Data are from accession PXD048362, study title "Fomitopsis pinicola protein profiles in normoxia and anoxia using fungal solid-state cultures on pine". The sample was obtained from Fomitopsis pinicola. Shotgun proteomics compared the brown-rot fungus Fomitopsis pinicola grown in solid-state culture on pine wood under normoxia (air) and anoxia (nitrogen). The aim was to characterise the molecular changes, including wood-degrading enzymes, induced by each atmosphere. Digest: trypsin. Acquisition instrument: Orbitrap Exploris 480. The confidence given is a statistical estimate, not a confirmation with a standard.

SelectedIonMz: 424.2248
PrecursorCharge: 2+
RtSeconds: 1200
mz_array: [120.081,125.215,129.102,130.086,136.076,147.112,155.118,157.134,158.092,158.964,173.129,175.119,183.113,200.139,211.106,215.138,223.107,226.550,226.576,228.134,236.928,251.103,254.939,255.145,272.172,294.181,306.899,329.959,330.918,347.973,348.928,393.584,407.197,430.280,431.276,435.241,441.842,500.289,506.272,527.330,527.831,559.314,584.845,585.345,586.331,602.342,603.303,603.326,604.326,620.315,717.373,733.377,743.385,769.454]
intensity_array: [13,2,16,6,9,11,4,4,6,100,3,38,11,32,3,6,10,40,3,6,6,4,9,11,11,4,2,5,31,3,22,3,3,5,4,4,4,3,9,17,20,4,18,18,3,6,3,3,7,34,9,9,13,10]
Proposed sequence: NLNAYPR
Posterior probability: 0.95
Also possible: none found
Modified residues: none | Elemental formula: C37H58N12O11 | Precursor mass error: +0.3 ppm | Stretches of unproven order: N1-L2, A4-Y5
Assignments:
175.119	y(1)
620.315	y(5)
200.139	a(2)
272.172	y(2)
255.145	y(2)-NH3
136.076	imm(Y)
506.272	y(4)
228.134	b(2)
158.092	y(1)-NH3
211.106	b(2)-NH3